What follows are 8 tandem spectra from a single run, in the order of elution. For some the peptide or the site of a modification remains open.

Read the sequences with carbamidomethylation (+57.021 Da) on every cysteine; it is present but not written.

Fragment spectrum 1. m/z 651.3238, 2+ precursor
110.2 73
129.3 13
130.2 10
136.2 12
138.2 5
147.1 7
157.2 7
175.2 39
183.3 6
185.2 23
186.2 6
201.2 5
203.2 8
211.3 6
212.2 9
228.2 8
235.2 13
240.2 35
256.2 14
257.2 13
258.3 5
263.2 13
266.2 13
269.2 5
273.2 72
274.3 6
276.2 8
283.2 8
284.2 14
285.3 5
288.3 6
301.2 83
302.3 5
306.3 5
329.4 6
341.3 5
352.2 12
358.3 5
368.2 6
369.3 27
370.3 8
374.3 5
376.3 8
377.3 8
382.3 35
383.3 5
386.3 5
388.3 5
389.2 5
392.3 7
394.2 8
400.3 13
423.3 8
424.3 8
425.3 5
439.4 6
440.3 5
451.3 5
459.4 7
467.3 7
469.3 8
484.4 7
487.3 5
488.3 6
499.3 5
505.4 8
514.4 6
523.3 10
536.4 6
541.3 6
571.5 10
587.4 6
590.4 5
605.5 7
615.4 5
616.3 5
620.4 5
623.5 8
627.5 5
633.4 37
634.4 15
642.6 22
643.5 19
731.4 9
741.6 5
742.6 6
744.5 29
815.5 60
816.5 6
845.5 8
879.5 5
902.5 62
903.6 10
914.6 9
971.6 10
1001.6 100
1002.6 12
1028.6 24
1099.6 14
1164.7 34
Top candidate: HYVGNCSPLVR
Match confidence: very strong
Identified fragments: 136.2 = imm Y, 157.2 = y1-H2O+, 175.2 = y1+, 256.2 = y2-H2O+, 273.2 = a2+, 274.3 = y2+, 283.2 = b2-H2O+, 284.2 = b2-NH3+, 301.2 = b2+, 369.3 = y3-H2O+, 382.3 = b3-H2O+, 400.3 = b3+, 423.3 = y7++, 439.4 = b4-H2O+, 467.3 = y4-NH3+, 484.4 = y4+, 571.5 = y5+, 642.6 = p-H2O++, 731.4 = y6+, 845.5 = y7+, 902.5 = y8+, 903.6 = y8+ isotope, 1001.6 = y9+, 1002.6 = y9+ isotope, 1028.6 = b9+, 1099.6 = a10+, 1164.7 = y10+

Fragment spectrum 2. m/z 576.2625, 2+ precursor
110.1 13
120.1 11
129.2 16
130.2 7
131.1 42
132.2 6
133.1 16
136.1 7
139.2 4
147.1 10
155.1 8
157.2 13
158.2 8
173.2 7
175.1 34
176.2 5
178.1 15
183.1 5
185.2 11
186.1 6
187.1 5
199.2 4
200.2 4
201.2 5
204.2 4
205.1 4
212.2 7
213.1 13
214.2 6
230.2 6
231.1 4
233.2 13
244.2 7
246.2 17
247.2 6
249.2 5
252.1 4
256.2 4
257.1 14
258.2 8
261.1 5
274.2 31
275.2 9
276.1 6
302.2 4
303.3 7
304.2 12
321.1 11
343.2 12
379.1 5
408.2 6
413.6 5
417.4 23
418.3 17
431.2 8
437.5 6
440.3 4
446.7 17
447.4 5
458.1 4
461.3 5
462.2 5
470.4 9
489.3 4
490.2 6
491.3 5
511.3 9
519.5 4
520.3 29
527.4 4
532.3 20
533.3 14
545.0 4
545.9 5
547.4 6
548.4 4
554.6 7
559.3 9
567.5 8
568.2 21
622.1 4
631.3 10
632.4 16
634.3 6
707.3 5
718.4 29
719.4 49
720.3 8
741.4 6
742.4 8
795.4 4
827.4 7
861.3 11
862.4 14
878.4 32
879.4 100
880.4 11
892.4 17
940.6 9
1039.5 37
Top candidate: ICCSVDLER
Match confidence: very strong
Identified fragments: 157.2 = y1-H2O+, 175.1 = y1+, 246.2 = a2+, 274.2 = b2+, 304.2 = y2+, 417.4 = y3+, 532.3 = y4+, 631.3 = y5+, 707.3 = a6+, 718.4 = y6+, 878.4 = y7+

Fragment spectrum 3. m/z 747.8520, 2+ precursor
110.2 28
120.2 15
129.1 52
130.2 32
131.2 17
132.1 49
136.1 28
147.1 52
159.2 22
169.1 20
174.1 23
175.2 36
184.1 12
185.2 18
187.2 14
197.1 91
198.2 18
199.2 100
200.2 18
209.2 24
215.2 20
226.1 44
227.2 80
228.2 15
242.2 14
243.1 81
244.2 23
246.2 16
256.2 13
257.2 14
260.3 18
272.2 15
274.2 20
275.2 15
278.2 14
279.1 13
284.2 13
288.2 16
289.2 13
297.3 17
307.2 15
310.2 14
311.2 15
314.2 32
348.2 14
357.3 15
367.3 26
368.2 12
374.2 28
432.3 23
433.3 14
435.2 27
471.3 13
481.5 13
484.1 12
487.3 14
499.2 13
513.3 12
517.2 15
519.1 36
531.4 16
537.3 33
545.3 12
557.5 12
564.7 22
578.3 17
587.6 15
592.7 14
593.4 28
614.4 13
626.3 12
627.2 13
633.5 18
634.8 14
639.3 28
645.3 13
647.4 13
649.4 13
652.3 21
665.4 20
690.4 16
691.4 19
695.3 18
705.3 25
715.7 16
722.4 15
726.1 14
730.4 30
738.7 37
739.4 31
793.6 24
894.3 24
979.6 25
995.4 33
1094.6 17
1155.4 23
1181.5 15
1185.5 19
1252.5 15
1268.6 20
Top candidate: NQASDWQQYNIK
Match confidence: very strong
Identified fragments: 129.1 = y1-H2O+, 136.1 = imm Y, 147.1 = y1+, 159.2 = imm W, 215.2 = a2+, 226.1 = b2-NH3+, 242.2 = y2-H2O+, 243.1 = b2+, 260.3 = y2+, 314.2 = b3+, 374.2 = y3+, 499.2 = b5-NH3+, 537.3 = y4+, 647.4 = y5-H2O+, 665.4 = y5+, 738.7 = p-H2O++, 979.6 = y7+, 1094.6 = y8+, 1181.5 = y9+, 1252.5 = y10+

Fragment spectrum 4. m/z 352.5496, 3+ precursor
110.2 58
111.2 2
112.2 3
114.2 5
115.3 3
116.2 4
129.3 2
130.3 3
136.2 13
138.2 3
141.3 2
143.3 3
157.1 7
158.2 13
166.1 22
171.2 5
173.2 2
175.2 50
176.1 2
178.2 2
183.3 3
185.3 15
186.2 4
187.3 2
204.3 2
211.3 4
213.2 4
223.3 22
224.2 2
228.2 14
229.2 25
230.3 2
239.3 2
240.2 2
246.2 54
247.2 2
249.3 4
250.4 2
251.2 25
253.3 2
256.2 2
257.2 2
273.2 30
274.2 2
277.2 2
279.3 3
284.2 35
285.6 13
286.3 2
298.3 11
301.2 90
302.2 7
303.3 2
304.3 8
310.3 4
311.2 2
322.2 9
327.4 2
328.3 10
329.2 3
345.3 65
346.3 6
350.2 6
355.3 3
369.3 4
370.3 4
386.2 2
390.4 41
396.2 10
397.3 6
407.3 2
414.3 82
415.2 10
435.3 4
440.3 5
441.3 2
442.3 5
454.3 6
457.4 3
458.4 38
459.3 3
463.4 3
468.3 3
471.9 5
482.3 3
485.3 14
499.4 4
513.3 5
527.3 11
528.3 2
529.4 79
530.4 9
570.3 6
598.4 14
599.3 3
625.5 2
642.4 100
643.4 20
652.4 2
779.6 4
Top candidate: IYHLALVAR
Match confidence: very strong
Identified fragments: 110.2 = imm H, 136.2 = imm Y, 157.1 = y1-H2O+, 158.2 = y1-NH3+, 175.2 = y1+, 228.2 = y2-H2O+, 229.2 = y2-NH3+, 246.2 = y2+, 249.3 = a2+, 328.3 = y3-NH3+, 345.3 = y3+, 390.4 = y7++, 396.2 = b3-H2O+, 414.3 = b3+, 415.2 = b3+ isotope, 458.4 = y4+, 459.3 = y4+ isotope, 471.9 = y8++, 527.3 = b4+, 528.3 = b4+ isotope, 529.4 = y5+, 530.4 = y5+ isotope, 598.4 = b5+, 599.3 = b5+ isotope, 642.4 = y6+, 643.4 = y6+ isotope, 779.6 = y7+

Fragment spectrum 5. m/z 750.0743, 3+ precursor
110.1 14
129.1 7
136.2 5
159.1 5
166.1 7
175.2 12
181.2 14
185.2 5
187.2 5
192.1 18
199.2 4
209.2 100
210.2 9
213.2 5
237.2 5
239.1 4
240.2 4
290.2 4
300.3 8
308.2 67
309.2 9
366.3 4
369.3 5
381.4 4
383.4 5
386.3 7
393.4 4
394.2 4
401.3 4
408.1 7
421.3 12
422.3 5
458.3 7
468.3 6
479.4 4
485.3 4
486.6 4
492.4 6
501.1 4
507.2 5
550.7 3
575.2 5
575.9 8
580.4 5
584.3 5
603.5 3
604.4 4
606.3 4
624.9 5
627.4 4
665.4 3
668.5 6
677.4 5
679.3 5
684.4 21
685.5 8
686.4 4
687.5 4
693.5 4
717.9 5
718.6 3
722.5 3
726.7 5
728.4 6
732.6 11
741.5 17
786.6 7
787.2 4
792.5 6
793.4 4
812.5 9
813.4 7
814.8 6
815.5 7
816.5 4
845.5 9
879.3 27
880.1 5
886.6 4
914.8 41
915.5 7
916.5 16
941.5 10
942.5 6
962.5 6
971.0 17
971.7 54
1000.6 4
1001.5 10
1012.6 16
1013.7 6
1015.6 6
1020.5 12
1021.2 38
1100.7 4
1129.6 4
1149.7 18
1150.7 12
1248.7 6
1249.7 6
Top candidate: AHVIAGAGHWVHAEKPEAVLR
Match confidence: very strong
Identified fragments: 110.1 = imm H, 159.1 = imm W, 175.2 = y1+, 181.2 = a2+, 192.1 = b2-NH3+, 209.2 = b2+, 290.2 = b3-H2O+, 308.2 = b3+, 369.3 = y3-H2O+, 421.3 = b4+, 422.3 = b4+ isotope, 458.3 = y4+, 492.4 = b5+, 624.9 = y11++, 677.4 = b8+, 684.4 = y6+, 685.5 = y6+ isotope, 717.9 = y12++, 812.5 = y7+, 879.3 = y16++, 914.8 = y17++, 941.5 = y8+, 942.5 = y8+ isotope, 971.0 = y18++, 1000.6 = b10+, 1012.6 = y9+, 1013.7 = y9+ isotope, 1020.5 = y19++, 1149.7 = y10+, 1150.7 = y10+ isotope, 1248.7 = y11+, 1249.7 = y11+ isotope

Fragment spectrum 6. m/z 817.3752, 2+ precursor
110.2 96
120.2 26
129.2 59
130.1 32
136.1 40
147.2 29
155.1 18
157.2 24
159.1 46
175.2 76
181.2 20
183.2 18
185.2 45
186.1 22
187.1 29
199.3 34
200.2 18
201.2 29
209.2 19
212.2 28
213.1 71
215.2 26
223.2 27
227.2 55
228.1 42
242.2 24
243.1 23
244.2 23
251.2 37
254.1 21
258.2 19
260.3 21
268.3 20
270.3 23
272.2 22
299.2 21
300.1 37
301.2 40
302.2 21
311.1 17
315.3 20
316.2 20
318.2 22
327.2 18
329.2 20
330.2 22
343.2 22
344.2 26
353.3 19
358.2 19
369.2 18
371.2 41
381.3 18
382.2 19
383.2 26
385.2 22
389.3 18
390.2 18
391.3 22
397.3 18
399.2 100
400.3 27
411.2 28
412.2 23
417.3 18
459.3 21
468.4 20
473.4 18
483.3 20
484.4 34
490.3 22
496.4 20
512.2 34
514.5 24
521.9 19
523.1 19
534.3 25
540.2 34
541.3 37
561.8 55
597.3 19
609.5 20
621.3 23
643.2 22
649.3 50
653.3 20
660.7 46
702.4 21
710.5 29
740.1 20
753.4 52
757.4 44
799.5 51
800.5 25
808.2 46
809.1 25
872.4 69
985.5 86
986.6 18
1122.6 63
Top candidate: EGLPSLEQMM(ox)PEEK
Match confidence: moderate
Lower-ranked matches: EGLPSLEQM(ox)MPEEK, very weak
The doubt is over which residue is modified.
Identified fragments for the first candidate: 129.2 = y1-H2O+, 147.2 = y1+, 159.1 = a2+, 187.1 = b2+, 258.2 = y2-H2O+, 272.2 = a3+, 300.1 = b3+, 369.2 = a4+, 397.3 = b4+, 484.4 = b5+, 597.3 = b6+, 649.3 = y5+, 808.2 = p-H2O++, 985.5 = b9+, 986.6 = b9+ isotope

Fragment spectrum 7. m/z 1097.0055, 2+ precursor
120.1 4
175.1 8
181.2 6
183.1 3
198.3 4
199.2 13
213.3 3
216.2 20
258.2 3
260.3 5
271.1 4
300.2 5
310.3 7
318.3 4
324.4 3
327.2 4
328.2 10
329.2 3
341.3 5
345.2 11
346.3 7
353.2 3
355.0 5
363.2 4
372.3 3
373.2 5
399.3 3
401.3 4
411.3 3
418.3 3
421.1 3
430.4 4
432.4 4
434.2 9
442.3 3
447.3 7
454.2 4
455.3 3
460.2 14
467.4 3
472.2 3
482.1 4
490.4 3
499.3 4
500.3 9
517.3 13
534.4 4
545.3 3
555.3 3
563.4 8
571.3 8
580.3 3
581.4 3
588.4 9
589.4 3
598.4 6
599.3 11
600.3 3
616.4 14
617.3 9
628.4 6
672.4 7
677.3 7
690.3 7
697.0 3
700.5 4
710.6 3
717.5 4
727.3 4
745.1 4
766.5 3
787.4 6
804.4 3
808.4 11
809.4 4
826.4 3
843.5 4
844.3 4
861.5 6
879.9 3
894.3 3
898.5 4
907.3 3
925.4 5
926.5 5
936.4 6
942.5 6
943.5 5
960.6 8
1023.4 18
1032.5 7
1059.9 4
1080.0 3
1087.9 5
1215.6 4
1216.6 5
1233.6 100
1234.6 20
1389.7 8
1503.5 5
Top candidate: SQEPTFNGVPLSQMNEQMR
Match confidence: very strong
Identified fragments: 120.1 = imm F, 175.1 = y1+, 199.2 = b2-NH3+, 216.2 = b2+, 327.2 = b3-H2O+, 328.2 = b3-NH3+, 345.2 = b3+, 434.2 = y3+, 442.3 = b4+, 545.3 = y4-H2O+, 563.4 = y4+, 672.4 = b6-H2O+, 677.3 = y5+, 690.3 = b6+, 787.4 = b7-NH3+, 804.4 = b7+, 808.4 = y6+, 809.4 = y6+ isotope, 861.5 = b8+, 936.4 = y7+, 942.5 = b9-H2O+, 960.6 = b9+, 1023.4 = y8+, 1215.6 = y10-H2O+, 1216.6 = y10-NH3+, 1233.6 = y10+, 1234.6 = y10+ isotope, 1389.7 = y12+

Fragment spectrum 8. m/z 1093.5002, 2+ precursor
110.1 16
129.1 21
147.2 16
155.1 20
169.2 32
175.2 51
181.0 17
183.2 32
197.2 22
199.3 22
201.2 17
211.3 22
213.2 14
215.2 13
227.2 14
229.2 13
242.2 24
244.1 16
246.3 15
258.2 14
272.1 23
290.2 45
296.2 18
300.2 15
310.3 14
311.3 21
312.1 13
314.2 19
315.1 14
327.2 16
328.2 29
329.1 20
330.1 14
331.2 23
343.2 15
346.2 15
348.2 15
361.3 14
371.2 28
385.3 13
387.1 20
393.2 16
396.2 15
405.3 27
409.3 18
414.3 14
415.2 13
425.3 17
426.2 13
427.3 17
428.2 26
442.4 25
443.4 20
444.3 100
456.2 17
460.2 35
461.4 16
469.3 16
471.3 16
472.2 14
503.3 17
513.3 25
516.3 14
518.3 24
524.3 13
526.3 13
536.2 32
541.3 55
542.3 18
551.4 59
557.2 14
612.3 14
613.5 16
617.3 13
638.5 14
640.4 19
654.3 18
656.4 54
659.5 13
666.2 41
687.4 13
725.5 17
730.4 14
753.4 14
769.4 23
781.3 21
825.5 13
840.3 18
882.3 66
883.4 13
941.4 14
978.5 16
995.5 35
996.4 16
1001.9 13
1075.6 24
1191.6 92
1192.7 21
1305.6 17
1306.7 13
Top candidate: MGTMDPTFNPVITDDSAAFR
Match confidence: very strong
Identified fragments: 175.2 = y1+, 272.1 = b3-H2O+, 290.2 = b3+, 393.2 = y3+, 518.3 = b5-H2O+, 536.2 = b5+, 551.4 = y5+, 666.2 = y6+, 781.3 = y7+, 882.3 = y8+, 883.4 = y8+ isotope, 978.5 = b9-NH3+, 995.5 = y9+, 996.4 = y9+ isotope, 1191.6 = y11+, 1192.7 = y11+ isotope, 1305.6 = y12+, 1306.7 = y12+ isotope

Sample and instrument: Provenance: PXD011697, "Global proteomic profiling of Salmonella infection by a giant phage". Taxonomy: Salmonella phage SPN3US. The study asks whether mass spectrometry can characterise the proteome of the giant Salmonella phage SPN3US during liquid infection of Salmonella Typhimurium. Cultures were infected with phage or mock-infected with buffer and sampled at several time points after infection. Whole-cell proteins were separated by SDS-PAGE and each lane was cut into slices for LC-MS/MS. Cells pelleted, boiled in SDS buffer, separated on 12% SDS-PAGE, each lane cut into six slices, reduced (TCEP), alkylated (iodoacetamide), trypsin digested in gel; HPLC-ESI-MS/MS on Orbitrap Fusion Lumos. The sample: material: cells; medium: M9CA medium with glucose. The proteins were cleaved with trypsin. The peptides were measured on Orbitrap Fusion Lumos. Fragment m/z values are accurate only to about 0.5.